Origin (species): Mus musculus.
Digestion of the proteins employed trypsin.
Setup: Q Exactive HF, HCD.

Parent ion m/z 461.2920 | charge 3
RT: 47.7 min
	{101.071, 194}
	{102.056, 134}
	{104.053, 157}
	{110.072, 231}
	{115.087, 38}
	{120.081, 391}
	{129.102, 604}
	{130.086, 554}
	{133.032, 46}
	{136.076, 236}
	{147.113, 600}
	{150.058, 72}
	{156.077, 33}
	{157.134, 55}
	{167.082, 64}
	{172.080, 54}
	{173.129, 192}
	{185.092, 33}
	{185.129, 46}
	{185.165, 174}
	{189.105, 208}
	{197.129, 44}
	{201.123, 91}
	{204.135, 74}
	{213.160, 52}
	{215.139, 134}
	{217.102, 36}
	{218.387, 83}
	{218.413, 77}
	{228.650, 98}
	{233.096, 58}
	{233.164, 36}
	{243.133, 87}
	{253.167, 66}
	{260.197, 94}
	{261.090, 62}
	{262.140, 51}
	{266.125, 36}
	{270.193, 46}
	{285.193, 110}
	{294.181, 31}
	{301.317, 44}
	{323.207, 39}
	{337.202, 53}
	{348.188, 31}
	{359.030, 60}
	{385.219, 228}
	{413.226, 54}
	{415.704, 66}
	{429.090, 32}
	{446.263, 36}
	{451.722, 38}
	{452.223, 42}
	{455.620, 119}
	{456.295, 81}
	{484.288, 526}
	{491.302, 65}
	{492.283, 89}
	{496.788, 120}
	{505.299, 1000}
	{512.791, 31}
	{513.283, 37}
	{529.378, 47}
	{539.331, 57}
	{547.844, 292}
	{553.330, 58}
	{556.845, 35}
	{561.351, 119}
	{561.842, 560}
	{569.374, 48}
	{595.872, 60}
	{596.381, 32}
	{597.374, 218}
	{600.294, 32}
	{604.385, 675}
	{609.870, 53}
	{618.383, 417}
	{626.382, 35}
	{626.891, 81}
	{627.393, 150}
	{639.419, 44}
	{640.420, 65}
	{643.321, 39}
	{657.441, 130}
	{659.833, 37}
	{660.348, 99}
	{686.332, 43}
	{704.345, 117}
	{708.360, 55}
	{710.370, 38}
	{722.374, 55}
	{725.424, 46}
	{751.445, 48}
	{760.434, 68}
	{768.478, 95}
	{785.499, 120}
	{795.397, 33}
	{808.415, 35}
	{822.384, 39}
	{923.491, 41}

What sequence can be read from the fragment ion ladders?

Precursor neutral mass is 1380.854 Da (m/z 461.2920, charge state 3+).

y ladder (C-terminus first), start = water + proton (19.018):
y1 147.113: +128.095 = K
y2 260.197: +113.084 = L/I
y4 529.378: +269.181 = possibly L/I + R (order not shown)
y5 657.441: +128.063 = Q
y6 785.499: +128.058 = Q
Delta mass, final y ion to intact peptide (MH+): 596.36 = residues not identified by this step

From the N-terminus, the b series, with one proton (1.007) as its origin:
b2 270.193: +269.186 = possibly L/I + R (order not shown)
b3 385.219: +115.026 = D
b4 484.288: +99.069 = V
b5 597.374: +113.086 = L/I
b6 725.424: +128.050 = Q

What the steps support is [269.186 Da]DVLQQ[269.181 Da]LK; they leave the rest open. L is written for L/I.

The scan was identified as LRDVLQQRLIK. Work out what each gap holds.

LR accounts for the 269.186 gap (calc. 269.185).
RL accounts for the 269.181 gap (calc. 269.185).
Peptide mass: 1380.857 Da (calculated).

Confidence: near certain, 99%
Labelled peaks:
immonium Q: 101.07
y1-H2O: 129.10
y1-NH3: 130.09
y1: 147.11
VL-CO internal: 185.17
VL internal: 213.16
b2-NH3: 253.17
y2: 260.20
b2: 270.19
b3: 385.22
QQR internal: 413.23
prec-NH3 3+: 455.62
a4: 456.30
b4: 484.29
b8-NH3 2+: 496.79
b8 2+: 505.30
y4: 529.38
b9-NH3 2+: 553.33
y9 2+: 556.85
b9 2+: 561.84
a5: 569.37
b5: 597.37
b10-NH3 2+: 609.87
b10 2+: 618.38
y10-NH3 2+: 626.38
y5-NH3: 640.42
y5: 657.44
b6: 725.42
y6-NH3: 768.48
y6: 785.50